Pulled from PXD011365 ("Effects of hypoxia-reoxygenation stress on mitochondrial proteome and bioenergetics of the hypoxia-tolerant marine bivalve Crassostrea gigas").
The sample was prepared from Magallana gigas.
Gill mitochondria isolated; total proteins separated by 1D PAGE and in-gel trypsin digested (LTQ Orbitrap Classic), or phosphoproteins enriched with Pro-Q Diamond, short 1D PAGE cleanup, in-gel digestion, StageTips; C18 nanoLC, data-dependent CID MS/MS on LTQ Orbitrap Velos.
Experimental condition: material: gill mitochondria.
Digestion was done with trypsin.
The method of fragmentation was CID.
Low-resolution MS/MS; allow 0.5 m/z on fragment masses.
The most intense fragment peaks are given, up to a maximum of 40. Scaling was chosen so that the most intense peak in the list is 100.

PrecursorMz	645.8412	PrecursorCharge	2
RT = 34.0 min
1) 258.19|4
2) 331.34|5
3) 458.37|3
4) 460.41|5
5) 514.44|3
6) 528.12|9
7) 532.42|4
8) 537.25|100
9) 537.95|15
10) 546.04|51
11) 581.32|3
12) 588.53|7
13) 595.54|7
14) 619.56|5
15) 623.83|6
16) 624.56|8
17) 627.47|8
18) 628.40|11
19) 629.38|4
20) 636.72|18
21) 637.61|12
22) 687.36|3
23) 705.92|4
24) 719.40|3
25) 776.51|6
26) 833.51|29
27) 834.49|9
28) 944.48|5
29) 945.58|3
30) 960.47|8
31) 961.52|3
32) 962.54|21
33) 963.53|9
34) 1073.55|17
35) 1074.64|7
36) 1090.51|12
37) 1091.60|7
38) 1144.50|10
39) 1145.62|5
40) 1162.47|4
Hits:
1) TVQEGGMKELAK 99%
Matched intensity: 76%
Cleavages seen: 11 of 11
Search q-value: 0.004
Cleavage: one end was not made by the enzyme
Peak annotations: 331.34 [y3 +LAK] | 460.41 [y4 +E] | 588.53 [y5 +K] | 719.40 [y6 +M] | 776.51 [y7 +G] | 833.51 [y8 +G] | 962.54 [y9 +E] | 1090.51 [y10 +Q] | 546.04 [y10++] | 595.54 [y11++ +V] | 458.37 [b4] | 960.47 [b9] | 1073.55 [b10 +L] | 537.25 [b10++] | 1144.50 [b11 +A] | 944.48 [y9-H2O] | 636.72 [prec-H2O++] | 834.49 [y8 isotope] | 961.52 [b9 isotope] | 963.53 [y9 isotope] | 1074.64 [b10 isotope] | 1091.60 [y10 isotope] | 1145.62 [b11 isotope]